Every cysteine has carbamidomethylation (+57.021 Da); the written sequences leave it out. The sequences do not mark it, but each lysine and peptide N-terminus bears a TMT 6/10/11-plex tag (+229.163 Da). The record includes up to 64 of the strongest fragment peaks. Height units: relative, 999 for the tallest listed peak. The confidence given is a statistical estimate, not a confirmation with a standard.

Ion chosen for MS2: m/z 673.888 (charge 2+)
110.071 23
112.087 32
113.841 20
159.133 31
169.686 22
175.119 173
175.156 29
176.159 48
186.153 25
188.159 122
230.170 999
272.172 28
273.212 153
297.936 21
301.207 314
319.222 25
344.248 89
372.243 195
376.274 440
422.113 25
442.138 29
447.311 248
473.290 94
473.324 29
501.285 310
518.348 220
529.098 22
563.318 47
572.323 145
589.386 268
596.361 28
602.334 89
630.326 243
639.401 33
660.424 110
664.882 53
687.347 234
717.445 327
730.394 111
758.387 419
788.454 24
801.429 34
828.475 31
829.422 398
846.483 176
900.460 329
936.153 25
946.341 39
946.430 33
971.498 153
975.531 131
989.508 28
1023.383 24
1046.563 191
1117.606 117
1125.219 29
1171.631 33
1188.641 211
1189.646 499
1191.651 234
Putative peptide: AAEEGAAAAK, 0.99
Matched intensity: 74% | Backbone bonds with an ion: 9 of 9 | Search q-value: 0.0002 | Protein match: EF-hand domain-containing protein (CHLRE_07g314800v5, A0A2K3DIL5) | Taxon: Chlamydomonas reinhardtii | Measured neutral mass: 1345.761 Da
Assigned peaks: 230.170 [whole tag], 273.212 [a(1)], 301.207 [b(1)], 344.248 [a(2)], 372.243 [b(2)], 376.274 [y(1)], 447.311 [y(2)], 473.290 [a(3)], 501.285 [b(3)], 518.348 [y(3)], 589.386 [y(4)], 602.334 [a(4)], 630.326 [b(4)], 660.424 [y(5)], 664.882 [precursor-H2O 2+], 687.347 [b(5)], 717.445 [y(6)], 730.394 [a(6)], 758.387 [b(6)], 801.429 [a(7)], 828.475 [y(7)-H2O], 829.422 [b(7)], 846.483 [y(7)], 900.460 [b(8)], 971.498 [b(9)], 975.531 [y(8)], 1046.563 [y(9)]

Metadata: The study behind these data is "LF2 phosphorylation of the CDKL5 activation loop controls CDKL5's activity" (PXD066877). Species sampled: Chlamydomonas reinhardtii. Sample details: method: TMT 6-plex, Q Exactive Plus. The digesting enzyme was trypsin. The data were collected using HCD fragmentation.